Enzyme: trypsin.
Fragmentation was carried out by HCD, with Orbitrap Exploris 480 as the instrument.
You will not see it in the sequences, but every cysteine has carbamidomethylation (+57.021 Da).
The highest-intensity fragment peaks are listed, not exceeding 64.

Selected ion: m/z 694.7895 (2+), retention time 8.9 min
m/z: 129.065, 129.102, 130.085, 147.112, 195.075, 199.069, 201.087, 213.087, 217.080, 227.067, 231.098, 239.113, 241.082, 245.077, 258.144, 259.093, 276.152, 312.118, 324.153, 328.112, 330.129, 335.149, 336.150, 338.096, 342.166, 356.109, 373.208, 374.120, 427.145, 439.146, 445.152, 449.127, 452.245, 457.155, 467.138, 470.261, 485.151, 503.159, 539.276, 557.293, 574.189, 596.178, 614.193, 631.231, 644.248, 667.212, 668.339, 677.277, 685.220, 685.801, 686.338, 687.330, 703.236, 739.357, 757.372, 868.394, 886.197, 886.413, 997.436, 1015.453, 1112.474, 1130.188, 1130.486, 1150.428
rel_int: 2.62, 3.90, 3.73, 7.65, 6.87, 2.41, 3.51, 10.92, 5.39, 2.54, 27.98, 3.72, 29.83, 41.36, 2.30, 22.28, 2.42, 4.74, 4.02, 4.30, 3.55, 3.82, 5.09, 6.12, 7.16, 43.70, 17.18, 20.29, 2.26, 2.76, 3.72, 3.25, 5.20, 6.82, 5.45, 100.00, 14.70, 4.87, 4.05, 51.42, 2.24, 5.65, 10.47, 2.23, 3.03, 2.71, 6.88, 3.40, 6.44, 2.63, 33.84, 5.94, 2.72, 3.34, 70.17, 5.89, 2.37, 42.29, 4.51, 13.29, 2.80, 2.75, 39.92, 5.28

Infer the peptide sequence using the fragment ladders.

The precursor appears at m/z 694.7895 with charge 2+; its neutral mass is 1387.564 Da.

Take water plus a proton (19.018) as the start and read the y series from the C-terminus:
y1 147.112: +128.094 = K
y2 276.152: +129.040 = E
y3 373.208: +97.056 = P
y4 470.261: +97.053 = P
y5 557.293: +87.032 = S
y6 686.338: +129.045 = E
y7 757.372: +71.034 = A
y8 886.413: +129.041 = E
y9 1015.453: +129.040 = E
y10 1130.486: +115.033 = D
Gap from the last y ion to MH+: 258.09 = possibly E + E

From a start of one proton (1.007), the b ions read from the N-terminal end:
b2 259.093: +258.086 = possibly E + E
b3 374.120: +115.027 = D
b4 503.159: +129.039 = E
b6 703.236: +200.077 = maybe A + E; order not shown

From these steps alone: <gap 258.086>DEEAESPPEK.

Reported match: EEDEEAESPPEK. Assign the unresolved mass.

Gap 258.086 -> EE (258.085)
The peptide's calculated mass is 1387.563 Da.

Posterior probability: 99%
Interpreted peaks:
129.102: y1-H2O+
130.085: y1-NH3+
147.112: y1+
199.069: internal-ES-H2O
201.087: internal-EA
217.080: internal-ES
227.067: internal-ED-H2O
231.098: a2+
241.082: b2-H2O+
245.077: internal-ED
258.144: y2-H2O+
259.093: b2+
276.152: y2+
312.118: internal-EEA-H2O
324.153: internal-PPE
330.129: internal-EEA
356.109: b3-H2O+
373.208: y3+
374.120: b3+
452.245: y4-H2O+
470.261: y4+
485.151: b4-H2O+
503.159: b4+
539.276: y5-H2O+
557.293: y5+
614.193: b5-H2O+
686.338: y6+
703.236: b6+
739.357: y7-H2O+
757.372: y7+
868.394: y8-H2O+
886.413: y8+
997.436: y9-H2O+
1015.453: y9+
1112.474: y10-H2O+
1130.486: y10+